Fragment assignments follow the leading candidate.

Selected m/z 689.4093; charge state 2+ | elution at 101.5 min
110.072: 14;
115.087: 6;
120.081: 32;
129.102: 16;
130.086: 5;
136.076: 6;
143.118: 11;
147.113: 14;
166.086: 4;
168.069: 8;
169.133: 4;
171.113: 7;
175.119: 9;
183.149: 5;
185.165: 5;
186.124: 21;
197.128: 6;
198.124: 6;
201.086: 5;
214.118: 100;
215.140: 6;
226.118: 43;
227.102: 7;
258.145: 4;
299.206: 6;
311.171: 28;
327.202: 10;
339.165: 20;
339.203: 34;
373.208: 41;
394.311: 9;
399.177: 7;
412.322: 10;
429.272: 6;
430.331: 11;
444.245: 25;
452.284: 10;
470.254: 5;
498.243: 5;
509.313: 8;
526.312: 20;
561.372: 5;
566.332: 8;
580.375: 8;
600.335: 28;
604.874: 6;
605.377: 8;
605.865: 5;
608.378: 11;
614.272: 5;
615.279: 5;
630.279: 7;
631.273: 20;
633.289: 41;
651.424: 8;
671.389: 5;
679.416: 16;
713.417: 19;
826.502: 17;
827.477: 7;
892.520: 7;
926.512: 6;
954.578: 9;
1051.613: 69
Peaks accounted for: 214.118 = b2 | 1051.613 = y10 | 226.118 = internal-PQ | 373.208 = y3 | 339.203 = internal-LPQ | 600.335 = y6 | 444.245 = y4 | 186.124 = a2 | 526.312 = y10(2+) | 713.417 = y7 | 826.502 = y8 | 129.102 = y1-H2O | 147.113 = y1 | 143.118 = internal-LG-CO | 608.378 = internal-PQLLGV | 327.202 = b3 | 452.284 = internal-LLPQ | 227.102 = internal-PE | 171.113 = internal-LG | 299.206 = a3 | 198.124 = internal-PQ-CO | 130.086 = y1-NH3 | 258.145 = y2-H2O
ID: [Carbamyl]-GLLPQLLGVAPEK (70%) / [Carbamyl]-GLIPQLIGVAPEK (30%)
Leucine and isoleucine cannot be told apart here.

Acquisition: The analysed material came from Homo sapiens. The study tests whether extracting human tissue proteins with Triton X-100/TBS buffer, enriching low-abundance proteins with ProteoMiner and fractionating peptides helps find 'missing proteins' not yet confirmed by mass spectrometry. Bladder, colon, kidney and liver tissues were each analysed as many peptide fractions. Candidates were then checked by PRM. Experimental condition: material: liver tissue; method: LC-MS/MS, Q Exactive HF. Proteins were cut into peptides with trypsin. Fragmentation mode: HCD.